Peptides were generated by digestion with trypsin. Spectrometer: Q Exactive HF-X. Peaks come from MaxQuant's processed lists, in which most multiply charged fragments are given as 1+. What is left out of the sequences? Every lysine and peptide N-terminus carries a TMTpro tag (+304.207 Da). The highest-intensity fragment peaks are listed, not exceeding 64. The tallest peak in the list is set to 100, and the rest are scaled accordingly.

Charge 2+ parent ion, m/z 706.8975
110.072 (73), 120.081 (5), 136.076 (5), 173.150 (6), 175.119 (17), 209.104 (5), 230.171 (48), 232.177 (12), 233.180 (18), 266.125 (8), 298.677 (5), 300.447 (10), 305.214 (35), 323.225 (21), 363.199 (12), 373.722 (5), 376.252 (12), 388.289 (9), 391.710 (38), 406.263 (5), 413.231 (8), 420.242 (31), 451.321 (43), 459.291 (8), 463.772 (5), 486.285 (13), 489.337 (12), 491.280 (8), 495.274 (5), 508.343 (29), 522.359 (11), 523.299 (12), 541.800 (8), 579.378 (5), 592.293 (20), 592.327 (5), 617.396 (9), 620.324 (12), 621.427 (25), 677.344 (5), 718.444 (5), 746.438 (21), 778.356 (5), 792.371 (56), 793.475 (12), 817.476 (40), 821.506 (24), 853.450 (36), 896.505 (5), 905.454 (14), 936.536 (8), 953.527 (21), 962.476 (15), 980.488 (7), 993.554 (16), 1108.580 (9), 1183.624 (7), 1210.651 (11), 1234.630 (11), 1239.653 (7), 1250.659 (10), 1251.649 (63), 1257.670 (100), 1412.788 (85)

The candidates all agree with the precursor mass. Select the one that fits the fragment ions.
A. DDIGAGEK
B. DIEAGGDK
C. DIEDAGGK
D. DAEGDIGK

DAEGDIGK (D). Ion types: b and y; matched: 4 for A, 4 for B, 6 for C and 12 for D.

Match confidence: secure, 99%
Peak labels:
whole tag: 305.21
b1: 420.24
y1: 451.32
b2: 491.28
y2: 508.34
a3: 592.33
b3: 620.32
y3: 621.43
b4: 677.34
y4-18: 718.44
b5: 792.37
y5: 793.48
b6: 905.45
b7: 962.48
y7: 993.55
parent: 1412.79